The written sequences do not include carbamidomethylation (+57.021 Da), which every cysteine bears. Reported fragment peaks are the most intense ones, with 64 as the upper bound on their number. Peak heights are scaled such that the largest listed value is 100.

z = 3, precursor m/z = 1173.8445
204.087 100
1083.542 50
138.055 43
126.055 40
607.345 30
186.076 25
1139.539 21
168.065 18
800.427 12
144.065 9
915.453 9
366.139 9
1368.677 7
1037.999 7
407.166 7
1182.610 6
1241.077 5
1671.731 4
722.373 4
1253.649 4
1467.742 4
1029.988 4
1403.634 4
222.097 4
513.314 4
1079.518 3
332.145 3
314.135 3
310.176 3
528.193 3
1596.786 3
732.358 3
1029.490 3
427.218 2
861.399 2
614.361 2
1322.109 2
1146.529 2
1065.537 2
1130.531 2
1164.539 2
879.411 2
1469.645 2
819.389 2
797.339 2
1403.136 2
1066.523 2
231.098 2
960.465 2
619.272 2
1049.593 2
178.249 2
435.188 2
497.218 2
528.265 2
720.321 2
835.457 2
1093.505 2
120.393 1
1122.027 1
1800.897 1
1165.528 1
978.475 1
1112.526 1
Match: YFWYHNDTLLDPSLYK with an N-glycan of about 1445 Da, composition not settled
Certainty: 0.90
Measured neutral mass: 3518.512 Da
Ions assigned:
  204.087 oxonium HexNAc
  138.055 oxonium HexNAc fragment
  607.345 y5
  186.076 oxonium HexNAc-H2O
  1139.539 Y1++
  168.065 oxonium HexNAc-2H2O
  144.065 oxonium HexNAc fragment
  366.139 oxonium HexHexNAc
  1037.999 Y0++
  1241.077 Y2++
  722.373 y6
  1403.634 Y4++ iso1
  310.176 y2
  528.193 oxonium Hex2HexNAc
  1322.109 Y3++
  797.339 b5
  1403.136 Y4++
  1049.593 y9
  497.218 b3
  835.457 y7

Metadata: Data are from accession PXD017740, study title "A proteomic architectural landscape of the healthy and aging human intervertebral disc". The sample under study is from Homo sapiens. The sample: material: intervertebral disc; extract: 4M guanidine hydrochloride extract, tryptic peptides; fraction: high pH reversed-phase fraction 2. For digestion, trypsin was used. The measurements used Orbitrap Fusion Lumos as the mass spectrometer and HCD for fragmentation.